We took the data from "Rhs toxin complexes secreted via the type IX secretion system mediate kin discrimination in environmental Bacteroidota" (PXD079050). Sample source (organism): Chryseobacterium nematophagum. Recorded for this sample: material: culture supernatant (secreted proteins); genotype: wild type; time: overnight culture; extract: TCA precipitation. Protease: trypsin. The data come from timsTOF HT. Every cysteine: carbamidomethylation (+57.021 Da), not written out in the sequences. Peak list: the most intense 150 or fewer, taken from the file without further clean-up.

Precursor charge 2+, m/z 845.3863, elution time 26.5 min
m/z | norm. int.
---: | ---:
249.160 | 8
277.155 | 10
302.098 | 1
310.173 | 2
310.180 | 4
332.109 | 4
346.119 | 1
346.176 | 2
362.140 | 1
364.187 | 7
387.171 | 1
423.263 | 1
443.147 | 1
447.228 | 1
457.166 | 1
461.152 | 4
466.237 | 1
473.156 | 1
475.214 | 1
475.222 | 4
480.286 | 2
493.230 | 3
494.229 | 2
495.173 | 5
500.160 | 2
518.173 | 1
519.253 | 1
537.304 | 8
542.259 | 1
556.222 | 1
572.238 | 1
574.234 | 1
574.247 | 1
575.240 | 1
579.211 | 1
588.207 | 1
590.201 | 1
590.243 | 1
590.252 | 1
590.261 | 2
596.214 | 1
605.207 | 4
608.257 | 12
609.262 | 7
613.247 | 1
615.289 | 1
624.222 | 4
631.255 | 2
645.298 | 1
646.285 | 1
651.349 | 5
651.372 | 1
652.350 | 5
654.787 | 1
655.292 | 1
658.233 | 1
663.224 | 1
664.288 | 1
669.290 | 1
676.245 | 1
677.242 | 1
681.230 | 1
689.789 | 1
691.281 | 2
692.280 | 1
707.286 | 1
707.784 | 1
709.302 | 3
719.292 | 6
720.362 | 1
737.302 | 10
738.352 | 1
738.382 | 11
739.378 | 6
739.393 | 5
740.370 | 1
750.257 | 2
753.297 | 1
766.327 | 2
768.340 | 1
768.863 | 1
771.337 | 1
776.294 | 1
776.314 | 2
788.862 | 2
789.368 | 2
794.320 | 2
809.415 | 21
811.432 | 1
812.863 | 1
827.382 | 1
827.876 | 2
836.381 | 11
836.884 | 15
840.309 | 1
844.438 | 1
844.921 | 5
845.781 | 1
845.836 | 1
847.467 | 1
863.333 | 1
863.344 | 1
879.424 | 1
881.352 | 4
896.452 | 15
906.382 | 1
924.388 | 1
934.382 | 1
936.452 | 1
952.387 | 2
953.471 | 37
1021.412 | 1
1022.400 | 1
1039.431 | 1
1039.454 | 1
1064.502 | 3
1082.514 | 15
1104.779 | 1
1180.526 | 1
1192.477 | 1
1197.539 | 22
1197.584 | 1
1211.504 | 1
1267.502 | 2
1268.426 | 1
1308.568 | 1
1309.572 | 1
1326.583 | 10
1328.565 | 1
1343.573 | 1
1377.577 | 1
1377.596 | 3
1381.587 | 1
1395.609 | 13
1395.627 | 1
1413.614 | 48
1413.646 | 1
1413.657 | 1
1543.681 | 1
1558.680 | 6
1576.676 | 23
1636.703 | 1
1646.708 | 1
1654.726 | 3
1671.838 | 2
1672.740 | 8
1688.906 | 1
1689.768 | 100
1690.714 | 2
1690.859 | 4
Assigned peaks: y2+ = 310.17, y3+ = 423.26, y4+ = 480.29, y5+ = 537.30, y6+ = 651.35, y7+ = 738.38, y8+ = 809.42, y9+ = 896.45, y10+ = 953.47, y11+ = 1082.51, y12+ = 1197.54, y13+ = 1326.58, y14+ = 1413.61, y15+ = 1576.68, b2+ = 277.16, b3+ = 364.19, b4+ = 493.23, b5+ = 608.26, b6+ = 737.30, b7+ = 794.32, b8+ = 881.35, b9+ = 952.39, b10+ = 1039.43, b13+ = 1267.50, y7-H2O+ = 720.36, y9-NH3+ = 879.42, y10-NH3+ = 936.45, y11-H2O+ = 1064.50, y12-NH3+ = 1180.53, y12-H2O++ = 590.26, y13-H2O+ = 1308.57, y13-H2O++ = 654.79, y14-H2O+ = 1395.61, y15-H2O+ = 1558.68, b3-H2O+ = 346.18, b4-H2O+ = 475.22, b5-H2O+ = 590.24, b6-H2O+ = 719.29, b7-H2O+ = 776.31, b8-H2O+ = 863.34, b9-H2O+ = 934.38, b10-H2O+ = 1021.41, b12-H2O+ = 1192.48, a2+ = 249.16, a6+ = 709.30, a7+ = 766.33, precursor-H2O++ = 836.38, precursor+ = 1689.77, internal DEG = 302.10, internal SED = 332.11, internal SEDE = 461.15, internal YSED = 495.17, b4+ iso1 = 494.23, b5+ iso1 = 609.26, y13-H2O++ iso1 = 655.29, precursor-H2O++ iso1 = 836.88, y13-H2O+ iso1 = 1309.57
Possible sequences:
* IYSEDEGSASNGGLYK, 0.99
Modified residues: none; Elemental formula: C72H108N18O29; Mass error: +3.0 ppm; Cleavages seen: 14 of 15; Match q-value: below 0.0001; Precursor neutral mass: 1688.758 Da